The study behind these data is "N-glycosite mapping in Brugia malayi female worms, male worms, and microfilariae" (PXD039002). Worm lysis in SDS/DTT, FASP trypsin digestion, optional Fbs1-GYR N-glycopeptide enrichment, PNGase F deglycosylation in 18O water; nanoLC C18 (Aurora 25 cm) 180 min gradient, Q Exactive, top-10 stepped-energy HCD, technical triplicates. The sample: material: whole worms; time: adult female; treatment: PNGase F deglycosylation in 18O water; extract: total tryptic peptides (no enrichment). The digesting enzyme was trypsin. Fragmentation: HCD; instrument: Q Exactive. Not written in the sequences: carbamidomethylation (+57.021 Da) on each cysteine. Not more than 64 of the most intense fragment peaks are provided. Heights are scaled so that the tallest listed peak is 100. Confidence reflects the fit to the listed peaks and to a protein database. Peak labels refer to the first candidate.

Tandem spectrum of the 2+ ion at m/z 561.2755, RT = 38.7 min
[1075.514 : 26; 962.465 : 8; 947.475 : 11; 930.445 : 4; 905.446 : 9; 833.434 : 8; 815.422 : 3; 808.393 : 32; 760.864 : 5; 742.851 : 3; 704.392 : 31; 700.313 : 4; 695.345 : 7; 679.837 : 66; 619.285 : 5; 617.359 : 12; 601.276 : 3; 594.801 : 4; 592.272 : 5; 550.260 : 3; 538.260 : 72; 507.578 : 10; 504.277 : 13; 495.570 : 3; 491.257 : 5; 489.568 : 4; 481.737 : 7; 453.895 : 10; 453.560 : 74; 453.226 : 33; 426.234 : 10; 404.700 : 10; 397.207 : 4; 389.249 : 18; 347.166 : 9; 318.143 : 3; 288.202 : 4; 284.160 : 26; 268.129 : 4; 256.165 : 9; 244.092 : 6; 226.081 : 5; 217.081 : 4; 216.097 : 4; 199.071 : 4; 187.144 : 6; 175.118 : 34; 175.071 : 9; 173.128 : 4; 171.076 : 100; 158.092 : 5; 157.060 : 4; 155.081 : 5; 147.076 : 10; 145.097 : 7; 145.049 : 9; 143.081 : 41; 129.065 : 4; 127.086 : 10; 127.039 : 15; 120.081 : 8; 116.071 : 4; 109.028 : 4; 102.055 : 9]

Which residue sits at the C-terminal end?
Arginine (R)

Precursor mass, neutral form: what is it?
1120.536 Da, where the mass equals 2 times (m/z − 1.00728).

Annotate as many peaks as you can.
y1: 175.118
y2: 288.202
y3: 389.249
y4: 504.277
y5: 617.359
y6: 704.392
y7: 833.434
y8: 947.475
b2: 175.071
y1-NH3: 158.092
y7-H2O: 815.422
y8-NH3: 930.445
b2-H2O: 157.060
a2: 147.076
Imm-E: 102.055

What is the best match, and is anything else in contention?
SSNESLDTIR [0.99]

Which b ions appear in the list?
b2.